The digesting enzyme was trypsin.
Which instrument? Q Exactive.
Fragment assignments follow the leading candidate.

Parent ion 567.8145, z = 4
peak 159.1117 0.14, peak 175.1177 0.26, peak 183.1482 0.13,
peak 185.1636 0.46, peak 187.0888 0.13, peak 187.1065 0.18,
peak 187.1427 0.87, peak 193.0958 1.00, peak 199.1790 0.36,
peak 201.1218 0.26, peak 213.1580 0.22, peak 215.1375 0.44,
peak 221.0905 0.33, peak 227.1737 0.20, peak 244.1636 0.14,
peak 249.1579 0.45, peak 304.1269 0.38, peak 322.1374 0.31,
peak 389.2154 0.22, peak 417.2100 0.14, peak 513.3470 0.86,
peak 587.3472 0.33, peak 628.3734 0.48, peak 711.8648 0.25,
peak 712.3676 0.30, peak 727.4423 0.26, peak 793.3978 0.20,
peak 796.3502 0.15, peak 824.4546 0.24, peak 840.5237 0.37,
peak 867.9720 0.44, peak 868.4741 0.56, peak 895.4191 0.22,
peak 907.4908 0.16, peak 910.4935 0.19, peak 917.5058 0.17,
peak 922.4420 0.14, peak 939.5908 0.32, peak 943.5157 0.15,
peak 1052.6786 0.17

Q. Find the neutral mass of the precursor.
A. The m/z less the proton mass (1.00728), all multiplied by 4, is 2267.229 Da.

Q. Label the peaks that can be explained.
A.
m/z 159.1117: int(VS-CO)
m/z 185.1636: int(LV-CO)
m/z 187.1065: int(VS)
m/z 187.1427: int(TL-CO)
m/z 193.0958: a2+
m/z 213.1580: int(LV)
m/z 215.1375: int(TL)
m/z 221.0905: b2+
m/z 244.1636: y2+
m/z 304.1269: b3-H2O+
m/z 322.1374: b3+
m/z 417.2100: b4-H2O+
m/z 513.3470: y4+
m/z 628.3734: y5+
m/z 727.4423: y6+
m/z 824.4546: y15++
m/z 840.5237: y7+
m/z 867.9720: y16++
m/z 868.4741: y16++ isotope
m/z 917.5058: y17++
m/z 939.5908: y8+
m/z 1052.6786: y9+

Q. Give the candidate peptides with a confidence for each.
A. GYTLVSGGTENHLVLVDLRPK
Confidence: 99%
Also possible: nothing close

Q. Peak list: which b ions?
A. b2 and b3.

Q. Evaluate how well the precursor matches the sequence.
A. Theory gives m/z 567.8141; the error is then +0.7 ppm.

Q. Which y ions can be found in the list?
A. y2, y4, y5, y6, y7, y8, y9, y15, y16 and y17.

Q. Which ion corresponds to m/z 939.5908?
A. The signal at m/z 939.5908 corresponds to y8+, namely the last 8 residues (VLVDLRPK), charge 1+.